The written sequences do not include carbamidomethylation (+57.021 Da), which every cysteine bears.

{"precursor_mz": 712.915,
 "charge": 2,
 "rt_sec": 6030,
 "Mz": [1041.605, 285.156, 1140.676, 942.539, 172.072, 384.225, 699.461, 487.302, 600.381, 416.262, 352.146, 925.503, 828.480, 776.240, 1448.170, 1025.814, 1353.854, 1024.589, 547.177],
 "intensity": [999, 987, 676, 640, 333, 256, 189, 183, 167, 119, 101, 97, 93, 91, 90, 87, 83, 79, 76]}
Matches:
1. NGLVVNEVLAGALR, probability 0.99
Mods: none
Chemical formula: C62H109N19O19
Monoisotopic mass: 1423.8147 Da
Matched intensity: 88%
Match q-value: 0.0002
Protein's organism: Ramazzottius varieornatus
Fragment ions:
172.072 b2
285.156 b3
384.225 b4
416.262 y4
487.302 y5
600.381 y6
699.461 y7
925.503 y9-NH3
942.539 y9
1024.589 y10-NH3
1041.605 y10
1140.676 y11

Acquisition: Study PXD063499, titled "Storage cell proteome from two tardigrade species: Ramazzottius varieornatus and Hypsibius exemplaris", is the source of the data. Organisms in this study: Ramazzottius varieornatus and Hypsibius exemplaris. The digestion used trypsin. Run on Orbitrap Exploris 480, fragmented with HCD.